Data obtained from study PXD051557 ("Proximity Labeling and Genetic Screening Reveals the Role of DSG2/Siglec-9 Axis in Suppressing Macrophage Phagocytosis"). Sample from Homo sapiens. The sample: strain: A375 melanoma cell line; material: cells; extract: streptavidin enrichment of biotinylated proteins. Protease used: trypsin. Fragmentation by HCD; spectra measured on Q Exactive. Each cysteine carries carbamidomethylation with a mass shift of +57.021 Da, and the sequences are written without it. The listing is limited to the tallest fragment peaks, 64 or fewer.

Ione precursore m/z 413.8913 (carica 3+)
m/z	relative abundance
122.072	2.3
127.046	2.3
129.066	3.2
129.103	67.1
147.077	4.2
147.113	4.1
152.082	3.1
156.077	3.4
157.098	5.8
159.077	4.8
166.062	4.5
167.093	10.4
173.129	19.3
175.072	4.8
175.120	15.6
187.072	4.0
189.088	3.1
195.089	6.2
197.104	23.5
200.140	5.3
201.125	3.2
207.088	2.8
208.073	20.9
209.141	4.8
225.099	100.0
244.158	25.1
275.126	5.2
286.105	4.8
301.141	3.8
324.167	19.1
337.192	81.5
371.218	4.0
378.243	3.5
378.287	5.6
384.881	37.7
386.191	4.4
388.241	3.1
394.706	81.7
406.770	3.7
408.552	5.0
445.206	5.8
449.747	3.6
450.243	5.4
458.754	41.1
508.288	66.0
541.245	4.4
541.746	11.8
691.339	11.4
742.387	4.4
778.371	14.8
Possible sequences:
- SHVKN(deam)GEVGRR, probability 99%
Modifications: deamidation on N5; Chemical formula: C50H86N20O17; Error: +3.3 ppm; Intensity explained: 76%; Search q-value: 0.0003; Source protein: Serine/arginine repetitive matrix protein 1 (SRRM1, Q8IYB3); Organism: Homo sapiens; Observed mass: 1238.652 Da; Order not shown by the fragments: G6-E7, G9-R10
Fragment matches: 175.12 y1; 388.24 y3; 244.16 y4^2; 337.19 y6^2; 394.71 y7^2; 458.75 y8^2; 508.29 y9^2; 384.88 y10^3; 225.10 b2; 324.17 b3; 371.22 y3-NH3; 386.19 y7-NH3^2; 449.75 y8-H2O^2; 450.24 y8-NH3^2; 207.09 b2-H2O; 197.10 a2; 129.10 internal-VG-CO; 157.10 internal-VG; 159.08 internal-GE-CO; 187.07 internal-GE